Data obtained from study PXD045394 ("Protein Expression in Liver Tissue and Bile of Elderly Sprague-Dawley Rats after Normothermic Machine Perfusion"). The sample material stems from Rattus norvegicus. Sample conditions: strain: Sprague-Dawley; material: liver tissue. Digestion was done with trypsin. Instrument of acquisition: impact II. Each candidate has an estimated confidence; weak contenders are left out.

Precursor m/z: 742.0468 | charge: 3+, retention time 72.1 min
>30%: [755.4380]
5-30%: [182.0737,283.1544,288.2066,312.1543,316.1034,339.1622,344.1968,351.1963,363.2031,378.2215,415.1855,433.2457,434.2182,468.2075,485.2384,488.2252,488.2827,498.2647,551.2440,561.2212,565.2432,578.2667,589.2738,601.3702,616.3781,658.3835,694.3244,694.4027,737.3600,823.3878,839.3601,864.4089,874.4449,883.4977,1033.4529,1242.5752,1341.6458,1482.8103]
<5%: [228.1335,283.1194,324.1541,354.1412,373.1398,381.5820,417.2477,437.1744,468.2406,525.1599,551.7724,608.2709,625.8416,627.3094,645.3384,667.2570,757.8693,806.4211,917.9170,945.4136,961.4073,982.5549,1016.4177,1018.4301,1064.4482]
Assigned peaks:
ion	m/z
int(LN)	228.1335
y2	288.2066
b3	339.1622
y7++	378.2215
y3	417.2477
y8-H2O++	433.2457
int(PDHS)	437.1744
b4	468.2075
int(PGLAE)	468.2406
y4	488.2827
b10++	565.2432
b5-H2O	578.2667
y5	601.3702
y6	658.3835
y7	755.4380
y15-NH3++	806.4211
y8	883.4977
b8	945.4136
y9	982.5549
b11	1242.5752
b12	1341.6458
Best match: [Gln->pyro-Glu]-QLNEQPDHSPLVQPGLAELR [0.99]
Modifications: cyclisation to pyroglutamate on the N-terminus; Elemental formula: C97H154N28O32; Monoisotopic mass: 2223.1284 Da; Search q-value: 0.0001; Taxon: Rattus norvegicus; Precursor neutral mass: 2223.119 Da; Residues whose order the peaks leave open: Q1-N3, Q5-H8, S9-P10, L19-R20